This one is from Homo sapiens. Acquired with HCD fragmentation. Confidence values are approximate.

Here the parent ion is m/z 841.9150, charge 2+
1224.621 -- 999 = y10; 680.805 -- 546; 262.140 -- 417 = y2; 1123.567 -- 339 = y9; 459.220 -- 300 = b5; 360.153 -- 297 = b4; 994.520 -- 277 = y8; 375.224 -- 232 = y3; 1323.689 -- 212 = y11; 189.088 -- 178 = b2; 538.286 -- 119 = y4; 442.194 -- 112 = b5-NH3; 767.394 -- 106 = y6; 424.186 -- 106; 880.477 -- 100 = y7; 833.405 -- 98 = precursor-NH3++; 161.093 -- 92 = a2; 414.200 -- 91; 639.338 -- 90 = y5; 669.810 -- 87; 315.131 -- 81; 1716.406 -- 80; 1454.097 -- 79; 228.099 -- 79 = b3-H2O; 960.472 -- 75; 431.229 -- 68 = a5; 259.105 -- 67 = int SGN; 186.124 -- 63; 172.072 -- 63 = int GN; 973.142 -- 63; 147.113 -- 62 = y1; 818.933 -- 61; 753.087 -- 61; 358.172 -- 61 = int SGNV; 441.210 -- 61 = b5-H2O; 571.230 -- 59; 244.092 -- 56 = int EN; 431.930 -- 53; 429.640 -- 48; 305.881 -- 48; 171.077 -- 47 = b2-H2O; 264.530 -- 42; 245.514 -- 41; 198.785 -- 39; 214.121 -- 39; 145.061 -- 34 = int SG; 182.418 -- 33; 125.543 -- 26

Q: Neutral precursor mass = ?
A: Computed: 1681.815 Da. Method: (m/z − 1.00728) × 2.

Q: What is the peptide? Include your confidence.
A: TSGNVTENLQTYIDK
Posterior probability: 99%